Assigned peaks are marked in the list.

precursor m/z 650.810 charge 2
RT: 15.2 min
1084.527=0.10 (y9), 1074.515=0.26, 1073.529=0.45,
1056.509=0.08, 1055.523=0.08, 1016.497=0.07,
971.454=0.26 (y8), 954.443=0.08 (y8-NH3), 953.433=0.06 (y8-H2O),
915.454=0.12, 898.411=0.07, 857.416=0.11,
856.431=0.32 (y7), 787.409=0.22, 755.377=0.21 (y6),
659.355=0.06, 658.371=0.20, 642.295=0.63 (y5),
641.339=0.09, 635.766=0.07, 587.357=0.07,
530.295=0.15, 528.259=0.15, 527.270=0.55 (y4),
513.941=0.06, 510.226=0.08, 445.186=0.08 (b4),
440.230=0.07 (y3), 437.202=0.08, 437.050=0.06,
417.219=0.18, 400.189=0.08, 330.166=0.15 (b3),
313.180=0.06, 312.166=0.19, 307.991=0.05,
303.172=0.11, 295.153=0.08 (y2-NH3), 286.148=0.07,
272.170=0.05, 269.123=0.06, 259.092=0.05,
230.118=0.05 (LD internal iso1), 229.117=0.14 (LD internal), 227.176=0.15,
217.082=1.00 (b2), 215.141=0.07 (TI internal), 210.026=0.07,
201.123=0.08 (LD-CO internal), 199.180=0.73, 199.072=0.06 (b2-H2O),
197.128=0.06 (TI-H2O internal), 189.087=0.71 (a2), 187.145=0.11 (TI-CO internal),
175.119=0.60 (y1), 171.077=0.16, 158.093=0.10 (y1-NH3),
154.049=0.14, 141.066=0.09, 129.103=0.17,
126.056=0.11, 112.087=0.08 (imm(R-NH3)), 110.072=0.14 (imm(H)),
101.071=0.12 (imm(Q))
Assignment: SELDTIDSQHR
Confidence in the match: 99%
Modified residues: none
Chemical formula: C52H85N17O22
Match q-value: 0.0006
Residues whose order the peaks leave open: S1-E2, Q9-H10
Probable co-eluting peptide: IIGTQEQLNQR, charge 2, m/z 650.36; its peaks: b2 227.176, y2 303.172, y3 417.219, y5 658.371, y6 787.409, y7 915.454, y9 1073.529

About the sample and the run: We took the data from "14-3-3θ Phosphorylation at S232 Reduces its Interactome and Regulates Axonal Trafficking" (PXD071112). Biological source: Mus musculus. The sample: material: cerebral cortex; genotype: Cre control; sex: male; time: 3 months of age; extract: anti-14-3-3θ immunoprecipitation. The proteins were cleaved with trypsin. The fragmentation method was HCD, and the measurements were made on LTQ Orbitrap Velos.